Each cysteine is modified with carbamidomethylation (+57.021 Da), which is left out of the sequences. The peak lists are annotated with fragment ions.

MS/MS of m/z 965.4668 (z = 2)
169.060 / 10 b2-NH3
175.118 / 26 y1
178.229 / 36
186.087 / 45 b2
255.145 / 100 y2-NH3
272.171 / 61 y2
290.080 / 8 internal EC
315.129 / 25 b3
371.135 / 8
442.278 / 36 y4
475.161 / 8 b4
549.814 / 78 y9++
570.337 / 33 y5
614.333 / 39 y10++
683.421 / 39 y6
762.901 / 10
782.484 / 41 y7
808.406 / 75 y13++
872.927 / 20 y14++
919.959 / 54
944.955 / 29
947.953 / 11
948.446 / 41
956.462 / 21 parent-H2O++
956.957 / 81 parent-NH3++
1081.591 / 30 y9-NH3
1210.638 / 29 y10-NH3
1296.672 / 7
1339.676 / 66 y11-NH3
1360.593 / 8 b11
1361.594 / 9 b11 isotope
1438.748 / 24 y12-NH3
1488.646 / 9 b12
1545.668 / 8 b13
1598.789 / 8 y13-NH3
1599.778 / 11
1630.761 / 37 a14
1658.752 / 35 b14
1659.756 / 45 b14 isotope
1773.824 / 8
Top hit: GQECVEECRVLQGLPR, probability 99%
Modifications: only the fixed ones | Theoretical neutral mass: 1928.9197 Da | Precursor error: -0.3 ppm | Organism: Homo sapiens | Order not shown by the fragments: G1-Q2, V5-E6, C8-R9

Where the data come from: The sample material stems from Homo sapiens. The protein sample was treated with trypsin for digestion. How were the spectra acquired? On Orbitrap Fusion, using HCD.